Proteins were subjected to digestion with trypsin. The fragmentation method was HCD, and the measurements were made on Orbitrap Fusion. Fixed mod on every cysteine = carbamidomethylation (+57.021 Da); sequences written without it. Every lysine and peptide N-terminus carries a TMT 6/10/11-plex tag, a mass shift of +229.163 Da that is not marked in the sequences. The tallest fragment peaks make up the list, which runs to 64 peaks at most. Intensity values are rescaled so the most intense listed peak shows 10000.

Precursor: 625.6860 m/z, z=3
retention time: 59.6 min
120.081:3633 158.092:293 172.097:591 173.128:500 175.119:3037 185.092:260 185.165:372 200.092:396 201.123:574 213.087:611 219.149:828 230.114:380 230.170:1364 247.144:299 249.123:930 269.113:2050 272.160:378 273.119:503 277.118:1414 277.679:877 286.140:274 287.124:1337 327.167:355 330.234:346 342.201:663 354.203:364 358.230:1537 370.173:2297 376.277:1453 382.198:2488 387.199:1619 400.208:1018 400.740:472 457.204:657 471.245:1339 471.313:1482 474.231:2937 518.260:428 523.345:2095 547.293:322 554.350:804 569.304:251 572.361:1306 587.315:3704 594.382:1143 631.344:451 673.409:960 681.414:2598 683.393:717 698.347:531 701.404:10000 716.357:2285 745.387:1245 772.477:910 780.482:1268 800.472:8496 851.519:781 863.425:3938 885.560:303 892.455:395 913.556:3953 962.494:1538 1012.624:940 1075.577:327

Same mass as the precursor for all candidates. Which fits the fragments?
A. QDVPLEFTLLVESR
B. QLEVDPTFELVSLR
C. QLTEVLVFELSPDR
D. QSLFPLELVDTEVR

C fits best. b and y ions with a match: 3 for A, 3 for B, 15 for C and 2 for D.

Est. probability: 0.99
Labelled peaks:
701.404,b4+
800.472,b5+
913.556,b6+
863.425,y7+
587.315,y5+
120.081,Imm-F
175.119,y1+
474.231,y4+
370.173,y3-NH3+
716.357,y6+
387.199,y3+
962.494,y8+
358.230,b1+
471.313,b2+
277.118,internal FE
230.170,intact tag
572.361,b3+
673.409,a4+
1012.624,b7+
249.123,internal FE-CO
772.477,a5+
219.149,internal VF-CO
554.350,b3-H2O+
683.393,b4-H2O+
342.201,internal EVL
457.204,y4-NH3+
213.087,internal PD
201.123,internal LS
698.347,y6-H2O+
273.119,y2-NH3+
173.128,internal LS-CO
330.234,a1+
1075.577,y9+
885.560,a6+
247.144,internal VF
158.092,y1-NH3+
185.092,internal SP
569.304,y5-H2O+